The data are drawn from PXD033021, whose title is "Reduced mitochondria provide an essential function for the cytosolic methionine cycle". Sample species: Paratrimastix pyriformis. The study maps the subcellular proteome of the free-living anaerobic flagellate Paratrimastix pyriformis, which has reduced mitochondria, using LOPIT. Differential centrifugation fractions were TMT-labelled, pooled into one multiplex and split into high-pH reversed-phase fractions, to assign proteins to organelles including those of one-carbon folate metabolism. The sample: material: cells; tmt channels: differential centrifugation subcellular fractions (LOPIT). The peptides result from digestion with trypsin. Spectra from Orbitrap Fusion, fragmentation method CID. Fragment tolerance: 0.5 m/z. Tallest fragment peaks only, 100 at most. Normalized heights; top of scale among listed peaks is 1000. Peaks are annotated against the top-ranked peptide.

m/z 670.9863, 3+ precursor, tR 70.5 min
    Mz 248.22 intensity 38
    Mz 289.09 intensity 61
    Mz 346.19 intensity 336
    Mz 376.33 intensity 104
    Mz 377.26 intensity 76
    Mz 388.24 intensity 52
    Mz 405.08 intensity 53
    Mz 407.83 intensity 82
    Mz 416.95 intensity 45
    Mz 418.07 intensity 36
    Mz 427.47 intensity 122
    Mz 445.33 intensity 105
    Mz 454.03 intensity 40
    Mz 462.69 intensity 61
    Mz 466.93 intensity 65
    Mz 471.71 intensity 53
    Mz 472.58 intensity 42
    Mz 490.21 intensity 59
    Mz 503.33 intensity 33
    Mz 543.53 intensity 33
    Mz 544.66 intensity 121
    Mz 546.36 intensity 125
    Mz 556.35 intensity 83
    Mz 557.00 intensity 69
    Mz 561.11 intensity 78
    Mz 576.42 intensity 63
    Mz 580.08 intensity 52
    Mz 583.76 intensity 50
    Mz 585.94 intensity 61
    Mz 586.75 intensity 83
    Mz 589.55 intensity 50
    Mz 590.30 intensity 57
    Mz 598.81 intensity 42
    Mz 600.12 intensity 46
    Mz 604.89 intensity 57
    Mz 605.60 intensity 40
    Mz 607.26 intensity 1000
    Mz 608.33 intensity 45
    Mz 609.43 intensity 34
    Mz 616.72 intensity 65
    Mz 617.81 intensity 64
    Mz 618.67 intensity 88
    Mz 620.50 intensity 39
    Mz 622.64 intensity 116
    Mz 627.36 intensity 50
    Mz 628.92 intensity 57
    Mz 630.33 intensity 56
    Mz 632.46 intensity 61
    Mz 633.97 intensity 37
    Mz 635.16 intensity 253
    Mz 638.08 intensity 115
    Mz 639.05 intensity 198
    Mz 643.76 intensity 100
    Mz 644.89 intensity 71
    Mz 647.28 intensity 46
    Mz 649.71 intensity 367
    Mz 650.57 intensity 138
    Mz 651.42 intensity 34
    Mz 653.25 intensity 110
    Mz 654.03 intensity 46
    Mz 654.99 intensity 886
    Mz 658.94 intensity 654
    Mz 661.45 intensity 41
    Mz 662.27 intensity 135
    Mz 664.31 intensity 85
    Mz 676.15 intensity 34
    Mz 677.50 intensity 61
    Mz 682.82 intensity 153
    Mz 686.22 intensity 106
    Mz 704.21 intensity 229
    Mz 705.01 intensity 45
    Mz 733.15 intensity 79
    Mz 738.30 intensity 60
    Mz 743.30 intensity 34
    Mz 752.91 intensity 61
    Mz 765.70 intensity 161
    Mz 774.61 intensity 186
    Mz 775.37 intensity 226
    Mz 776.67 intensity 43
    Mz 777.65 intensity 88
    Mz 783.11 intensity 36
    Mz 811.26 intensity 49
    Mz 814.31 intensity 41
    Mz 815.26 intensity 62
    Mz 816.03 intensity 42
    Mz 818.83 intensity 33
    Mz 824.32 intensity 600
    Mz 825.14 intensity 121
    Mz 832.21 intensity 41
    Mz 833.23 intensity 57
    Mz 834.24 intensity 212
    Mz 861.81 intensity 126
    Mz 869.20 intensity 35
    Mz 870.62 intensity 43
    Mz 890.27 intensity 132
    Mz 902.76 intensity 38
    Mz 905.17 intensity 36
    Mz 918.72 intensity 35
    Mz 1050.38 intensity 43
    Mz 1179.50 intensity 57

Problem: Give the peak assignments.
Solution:
b13-H2O²⁺ 824.32
y4 346.19
y8 or y14²⁺ 704.21
b5 775.37
b10²⁺ 682.82
b6 or b15²⁺ 890.27
b14²⁺ 861.81
y6 546.36
y5 445.33
y12²⁺ 618.67
y9-H2O²⁺ 407.83
y3 289.09
b2 490.21
b8 1179.50
y7 647.28
b7 1050.38

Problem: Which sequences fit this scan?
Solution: [TMT6plex]-M[Oxidation]LDAVDC[Carbamidomethyl]EQGTTVGGGR
Reliability: confident
Lower-ranked matches: none